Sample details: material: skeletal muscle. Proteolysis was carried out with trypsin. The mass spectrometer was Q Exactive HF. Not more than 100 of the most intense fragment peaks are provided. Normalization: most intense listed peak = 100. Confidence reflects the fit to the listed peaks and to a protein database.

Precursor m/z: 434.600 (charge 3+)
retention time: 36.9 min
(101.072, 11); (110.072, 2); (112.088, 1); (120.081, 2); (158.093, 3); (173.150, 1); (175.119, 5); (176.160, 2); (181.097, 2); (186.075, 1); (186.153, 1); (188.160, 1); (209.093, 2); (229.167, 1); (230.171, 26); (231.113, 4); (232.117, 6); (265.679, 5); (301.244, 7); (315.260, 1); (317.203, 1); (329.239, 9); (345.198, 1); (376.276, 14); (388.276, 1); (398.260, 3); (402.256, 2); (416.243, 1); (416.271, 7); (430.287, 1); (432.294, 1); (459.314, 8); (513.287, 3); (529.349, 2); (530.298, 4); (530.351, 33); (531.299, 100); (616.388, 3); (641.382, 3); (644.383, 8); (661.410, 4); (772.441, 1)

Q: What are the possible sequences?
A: [TMT6plex]-VSDLQPGK[TMT6plex] - 99%

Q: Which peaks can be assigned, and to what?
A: 101.072 Imm-Q; 230.171 cleaved tag; 265.679 y3++; 301.244 a1+; 329.239 b1+; 376.276 y1+; 388.276 a2+; 398.260 b2-H2O+; 416.271 b2+; 513.287 b3-H2O+; 530.351 y3+; 531.299 b3+; 616.388 a4+; 641.382 y4-NH3+; 644.383 b4+; 772.441 b5+

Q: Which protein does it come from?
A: Myomesin-3 (Myom3, A2ABU4), residues 865 to 872.

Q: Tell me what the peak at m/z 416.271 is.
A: The ion b2+ gives the peak at m/z 416.271; it corresponds to the first 2 residues (VS), charge 1+.